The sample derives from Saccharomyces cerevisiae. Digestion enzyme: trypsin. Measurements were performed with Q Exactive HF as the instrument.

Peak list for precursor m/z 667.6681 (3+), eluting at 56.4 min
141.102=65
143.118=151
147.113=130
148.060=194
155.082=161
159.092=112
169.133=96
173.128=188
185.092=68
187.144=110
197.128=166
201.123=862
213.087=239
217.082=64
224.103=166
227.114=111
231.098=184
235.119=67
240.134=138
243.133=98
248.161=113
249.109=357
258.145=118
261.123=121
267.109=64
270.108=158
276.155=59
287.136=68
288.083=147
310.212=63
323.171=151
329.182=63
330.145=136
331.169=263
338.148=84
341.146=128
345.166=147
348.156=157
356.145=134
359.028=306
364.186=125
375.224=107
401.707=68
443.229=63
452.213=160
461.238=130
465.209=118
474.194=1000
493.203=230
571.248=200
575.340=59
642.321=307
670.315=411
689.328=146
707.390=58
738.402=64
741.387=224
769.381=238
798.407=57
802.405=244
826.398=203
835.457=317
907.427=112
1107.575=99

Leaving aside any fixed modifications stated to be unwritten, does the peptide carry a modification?
No modifications to list.

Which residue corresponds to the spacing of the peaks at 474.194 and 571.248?
The observed gap, 97.054, agrees with the residue mass of proline (P), 97.053.

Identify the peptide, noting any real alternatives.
{"SRDDPVVGPDQPYSIVEK": "firm"}

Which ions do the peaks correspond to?
147.113 y1, 276.155 y2, 375.224 y3, 575.340 y5, 738.402 y6, 835.457 y7, 474.194 b4, 571.248 b5, 670.315 b6, 769.381 b7, 826.398 b8, 258.145 y2-H2O, 227.114 b2-NH3, 331.169 a3, 642.321 a6, 741.387 a7, 798.407 a8, 270.108 internal GPD, 330.145 internal PYS-H2O, 341.146 internal PDQ, 348.156 internal PYS, 364.186 internal YSI, 461.238 internal PYSI